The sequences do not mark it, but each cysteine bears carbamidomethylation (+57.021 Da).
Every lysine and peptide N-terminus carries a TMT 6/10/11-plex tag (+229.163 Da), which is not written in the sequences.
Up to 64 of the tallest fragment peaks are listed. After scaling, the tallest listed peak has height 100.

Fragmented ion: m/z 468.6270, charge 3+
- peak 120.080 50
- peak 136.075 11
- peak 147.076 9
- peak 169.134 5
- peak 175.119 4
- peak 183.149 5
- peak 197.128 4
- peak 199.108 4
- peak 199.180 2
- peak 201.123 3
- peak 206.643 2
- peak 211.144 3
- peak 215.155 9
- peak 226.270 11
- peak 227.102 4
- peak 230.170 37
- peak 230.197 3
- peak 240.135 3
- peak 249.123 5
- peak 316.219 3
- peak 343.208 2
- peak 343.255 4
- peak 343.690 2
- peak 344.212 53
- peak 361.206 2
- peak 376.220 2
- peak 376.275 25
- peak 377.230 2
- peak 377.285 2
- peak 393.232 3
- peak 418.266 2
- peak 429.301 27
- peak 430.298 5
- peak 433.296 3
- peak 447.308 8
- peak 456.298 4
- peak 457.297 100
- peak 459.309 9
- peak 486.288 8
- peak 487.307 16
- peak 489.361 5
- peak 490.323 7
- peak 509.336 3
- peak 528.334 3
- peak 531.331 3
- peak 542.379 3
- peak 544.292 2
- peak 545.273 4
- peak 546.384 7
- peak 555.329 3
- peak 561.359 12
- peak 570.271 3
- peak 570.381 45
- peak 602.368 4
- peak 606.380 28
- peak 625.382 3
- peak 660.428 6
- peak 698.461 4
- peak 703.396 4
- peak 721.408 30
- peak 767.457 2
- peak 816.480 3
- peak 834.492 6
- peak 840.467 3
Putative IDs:
1) NILIDFT[-18.0106]K - 90%
Modifications: dehydration on T7; Error: +0.1 ppm; Bond coverage: 7 of 7; Observed mass: 1402.859 Da
Peak assignments: 120.080 = Imm-F, 230.170 = tag ion, 316.219 = a1, 344.212 = b1, 361.206 = y4^2, 376.275 = y1, 429.301 = a2, 457.297 = b2, 459.309 = y2, 570.381 = b3, 606.380 = y3, 703.396 = y4-H2O, 721.408 = y4, 816.480 = y5-H2O, 834.492 = y5

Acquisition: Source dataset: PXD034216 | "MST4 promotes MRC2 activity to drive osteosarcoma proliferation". The sample analysed here came from Homo sapiens. The sample: strain: SaOS-2; material: osteosarcoma cells; tmt mix: MST4 overexpression and empty vector control, three replicates each. Proteins were cut into peptides with trypsin. Data were collected with HCD fragmentation on Orbitrap Fusion.